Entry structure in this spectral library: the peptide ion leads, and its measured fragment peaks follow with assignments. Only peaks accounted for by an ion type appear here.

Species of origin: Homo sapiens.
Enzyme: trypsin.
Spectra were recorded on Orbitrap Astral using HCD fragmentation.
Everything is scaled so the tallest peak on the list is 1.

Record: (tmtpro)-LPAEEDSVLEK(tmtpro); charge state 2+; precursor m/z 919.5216
169.10 | 0.046 [internal-PA]
298.14 | 0.038 [internal-PAE]
305.22 | 0.331 [cleaved tag]
390.30 | 0.521 [a1]
418.30 | 1.000 [b1]
451.32 | 0.209 [y1]
542.21 | 0.112 [internal-PAEED]
580.37 | 0.185 [y2]
586.38 | 0.142 [b3]
629.24 | 0.053 [internal-PAEEDS]
693.45 | 0.203 [y3]
715.43 | 0.036 [b4]
792.51 | 0.074 [y4]
879.55 | 0.106 [y5]
959.49 | 0.099 [b6]
1046.53 | 0.043 [b7]
1117.61 | 0.062 [a8]
1145.61 | 0.037 [b8]
1420.75 | 0.168 [y10]
Conf.: high

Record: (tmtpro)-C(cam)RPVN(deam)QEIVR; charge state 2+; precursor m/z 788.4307
158.09 | 0.078 [y1-NH3]
175.12 | 0.665 [y1]
274.19 | 0.057 [y2]
305.21 | 0.061 [cleaved tag]
387.27 | 0.209 [y3]
458.24 | 0.039 [b5-NH3^2]
465.24 | 0.061 [b1]
466.75 | 0.229 [b5^2]
593.35 | 0.054 [a2]
595.30 | 0.214 [b7^2]
604.32 | 0.127 [b2-NH3]
621.35 | 0.088 [b2]
626.36 | 0.092 [y5-H2O]
627.34 | 0.170 [y5-NH3]
644.37 | 0.817 [y5]
701.38 | 0.128 [b9^2]
742.37 | 0.045 [y6-NH3]
759.40 | 0.072 [y6]
779.43 | 0.203 [precursor-H2O^2]
779.92 | 1.000 [precursor-NH3^2]
800.44 | 0.038 [b4-NH3]
817.46 | 0.043 [b4]
932.49 | 0.590 [b5]
955.52 | 0.343 [y8]
1189.59 | 0.114 [b7]
1302.68 | 0.085 [b8]
1373.75 | 0.175 [a9]
1401.76 | 0.176 [b9]
Conf.: high

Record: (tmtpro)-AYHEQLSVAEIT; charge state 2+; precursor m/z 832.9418
110.07 | 0.101 [imm. H]
120.06 | 0.033 [y1]
136.08 | 0.021 [imm. Y]
187.11 | 0.022 [internal-SV]
201.09 | 0.055 [internal-AE]
215.14 | 0.039 [y2-H2O]
233.15 | 0.041 [y2]
240.10 | 0.029 [internal-EQ-H2O]
258.11 | 0.024 [internal-EQ]
300.16 | 0.034 [internal-VAE]
305.21 | 0.043 [cleaved tag]
376.25 | 0.094 [b1]
514.77 | 0.049 [b6-H2O^2]
523.78 | 0.477 [b6^2]
539.31 | 0.259 [b2]
558.29 | 1.000 [b7-H2O^2]
567.30 | 0.405 [b7^2]
607.83 | 0.277 [b8-H2O^2]
616.83 | 0.051 [b8^2]
643.34 | 0.027 [b9-H2O^2]
648.38 | 0.074 [a3]
652.35 | 0.174 [b9^2]
676.37 | 0.231 [b3]
716.87 | 0.045 [b10^2]
777.42 | 0.033 [a4]
805.42 | 0.224 [b4]
905.48 | 0.039 [a5]
933.47 | 0.076 [b5]
1046.57 | 0.024 [b6]
1115.57 | 0.065 [b7-H2O]
Conf.: high